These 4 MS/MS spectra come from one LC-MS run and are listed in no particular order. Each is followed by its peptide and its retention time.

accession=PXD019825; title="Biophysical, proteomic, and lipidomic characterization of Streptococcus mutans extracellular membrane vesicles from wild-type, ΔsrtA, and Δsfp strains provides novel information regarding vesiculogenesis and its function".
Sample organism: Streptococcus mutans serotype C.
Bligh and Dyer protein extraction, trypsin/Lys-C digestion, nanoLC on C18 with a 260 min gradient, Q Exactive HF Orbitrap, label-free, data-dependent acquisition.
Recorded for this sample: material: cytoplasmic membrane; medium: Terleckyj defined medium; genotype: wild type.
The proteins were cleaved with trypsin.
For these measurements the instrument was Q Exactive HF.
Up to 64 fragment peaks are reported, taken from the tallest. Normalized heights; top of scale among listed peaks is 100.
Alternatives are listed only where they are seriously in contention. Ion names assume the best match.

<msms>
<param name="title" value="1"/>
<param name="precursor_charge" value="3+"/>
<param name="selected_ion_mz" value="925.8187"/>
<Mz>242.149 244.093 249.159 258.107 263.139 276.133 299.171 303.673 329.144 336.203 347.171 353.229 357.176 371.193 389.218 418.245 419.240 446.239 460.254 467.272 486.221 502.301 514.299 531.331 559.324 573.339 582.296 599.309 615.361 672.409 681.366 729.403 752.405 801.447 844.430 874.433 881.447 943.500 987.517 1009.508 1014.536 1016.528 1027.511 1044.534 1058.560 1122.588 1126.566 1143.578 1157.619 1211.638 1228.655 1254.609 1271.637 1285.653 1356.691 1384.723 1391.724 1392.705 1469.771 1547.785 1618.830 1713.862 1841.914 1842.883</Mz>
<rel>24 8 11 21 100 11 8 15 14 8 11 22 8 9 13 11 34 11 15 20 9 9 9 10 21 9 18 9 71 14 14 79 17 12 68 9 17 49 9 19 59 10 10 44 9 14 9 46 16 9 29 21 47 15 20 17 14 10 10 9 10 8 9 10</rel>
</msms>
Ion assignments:
* 263.139 = y2
* 419.240 = y3
* 615.361 = y5
* 729.403 = y6
* 844.430 = y7
* 943.500 = y8
* 1014.536 = y9
* 1143.578 = y10
* 1271.637 = y11
* 1384.723 = y12
* 1547.785 = y13
* 1618.830 = y14
* 242.149 = b3
* 299.171 = b4
* 446.239 = b5
* 559.324 = b6
* 672.409 = b7
* 801.447 = b8
* 1044.534 = b10
* 1157.619 = b11
* 1228.655 = b12
* 1391.724 = b13
* 1254.609 = y11-NH3
* 1027.511 = b10-NH3
* 1211.638 = b12-NH3
* 418.245 = a5
* 531.331 = a6
* 244.093 = int EN
* 258.107 = int QE
* 276.133 = int AGF
* 329.144 = int QEA
* 353.229 = int PVR
* 357.176 = int LEN
* 371.193 = int IQE
* 389.218 = int AGFL
* 467.272 = int NPVR
* 486.221 = int LENE
First choice: AVAGFLLENEIAYIQEAVDNPVRPF
Estimated confidence: firm, 99%
Recorded at 158.4 min

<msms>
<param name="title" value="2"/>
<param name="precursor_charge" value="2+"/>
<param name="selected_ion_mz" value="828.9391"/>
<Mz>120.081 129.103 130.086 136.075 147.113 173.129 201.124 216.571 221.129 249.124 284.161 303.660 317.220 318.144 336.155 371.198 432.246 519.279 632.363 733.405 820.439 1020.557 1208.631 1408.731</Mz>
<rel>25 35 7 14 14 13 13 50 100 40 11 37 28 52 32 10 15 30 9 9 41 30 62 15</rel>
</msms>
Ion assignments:
* 147.113 = y1
* 317.220 = y3
* 432.246 = y4
* 519.279 = y5
* 632.363 = y6
* 733.405 = y7
* 820.439 = y8
* 1020.557 = y10
* 1208.631 = y12
* 249.124 = b2
* 336.155 = b3
* 129.103 = y1-H2O
* 130.086 = y1-NH3
* 318.144 = b3-H2O
* 221.129 = a2
* 173.129 = int SL-CO
* 201.124 = int SL
* 120.081 = immonium F
First choice: TFSLSTSLSTISN[Deamidated]AVK
Estimated confidence: firm, 99%
Recorded at 86.8 min

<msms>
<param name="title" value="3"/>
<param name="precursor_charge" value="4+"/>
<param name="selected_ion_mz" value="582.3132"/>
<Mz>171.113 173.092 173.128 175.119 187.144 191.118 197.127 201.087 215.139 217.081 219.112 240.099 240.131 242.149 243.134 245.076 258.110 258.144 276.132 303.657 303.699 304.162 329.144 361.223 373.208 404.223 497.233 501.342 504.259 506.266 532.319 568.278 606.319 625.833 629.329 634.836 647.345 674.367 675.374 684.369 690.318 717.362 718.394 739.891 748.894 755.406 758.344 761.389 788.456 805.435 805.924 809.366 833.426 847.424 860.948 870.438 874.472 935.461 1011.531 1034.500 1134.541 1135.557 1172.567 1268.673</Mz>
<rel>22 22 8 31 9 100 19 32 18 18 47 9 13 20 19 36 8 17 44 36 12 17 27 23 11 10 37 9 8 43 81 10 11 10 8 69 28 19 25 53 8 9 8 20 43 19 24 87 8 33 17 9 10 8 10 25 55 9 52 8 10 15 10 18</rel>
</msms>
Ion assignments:
* 175.119 = y1
* 404.223 = y3
* 532.319 = y4
* 647.345 = y5
* 761.389 = y6
* 874.472 = y7
* 1011.531 = y8
* 506.266 = y8++
* 1268.673 = y11
* 634.836 = y11++
* 684.369 = y12++
* 748.894 = y13++
* 805.435 = y14++
* 219.112 = b2
* 276.132 = b3
* 717.362 = b7
* 629.329 = y5-H2O
* 625.833 = y11-H2O++
* 675.374 = y12-H2O++
* 739.891 = y13-H2O++
* 860.948 = y15-NH3++
* 191.118 = a2
* 171.113 = int GI
* 173.092 = int AE-CO
* 201.087 = int AE
* 215.139 = int LE-CO
* 240.099 = int EQ-H2O
* 242.149 = int QL
* 243.134 = int LE
* 258.110 = int EQ
* 258.144 = int VGT
* 329.144 = int AEQ
First choice: AFGIAEQLEVGTVHINN[Deamidated]KTQR
Estimated confidence: good, 85%
Could also be: something else, speculative, 15%
Recorded at 68.3 min

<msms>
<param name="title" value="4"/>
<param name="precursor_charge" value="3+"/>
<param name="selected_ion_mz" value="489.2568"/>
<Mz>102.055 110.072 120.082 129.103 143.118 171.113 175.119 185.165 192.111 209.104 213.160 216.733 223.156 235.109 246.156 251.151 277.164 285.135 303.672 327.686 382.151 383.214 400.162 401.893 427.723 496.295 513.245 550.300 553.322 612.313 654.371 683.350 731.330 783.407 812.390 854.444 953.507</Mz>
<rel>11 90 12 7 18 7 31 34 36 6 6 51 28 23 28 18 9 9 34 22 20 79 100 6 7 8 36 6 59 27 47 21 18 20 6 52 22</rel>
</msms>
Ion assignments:
* 175.119 = y1
* 246.156 = y2
* 383.214 = y3
* 192.111 = y3++
* 496.295 = y4
* 553.322 = y5
* 277.164 = y5++
* 654.371 = y6
* 327.686 = y6++
* 783.407 = y7
* 854.444 = y8
* 427.723 = y8++
* 953.507 = y9
* 401.893 = y11+++
* 400.162 = b3
* 513.245 = b4
* 612.313 = b5
* 683.350 = b6
* 812.390 = b7
* 382.151 = b3-H2O
* 235.109 = a2
* 143.118 = int VA-CO
* 171.113 = int VA
* 185.165 = int IV-CO
* 209.104 = int HA
* 213.160 = int IV
* 223.156 = int HI-CO
* 251.151 = int HI
* 285.135 = int FH
* 102.055 = immonium E
* 110.072 = immonium H
* 120.082 = immonium F
First choice: DFHIVAETGIHAR
Estimated confidence: firm, 99%
Recorded at 43.2 min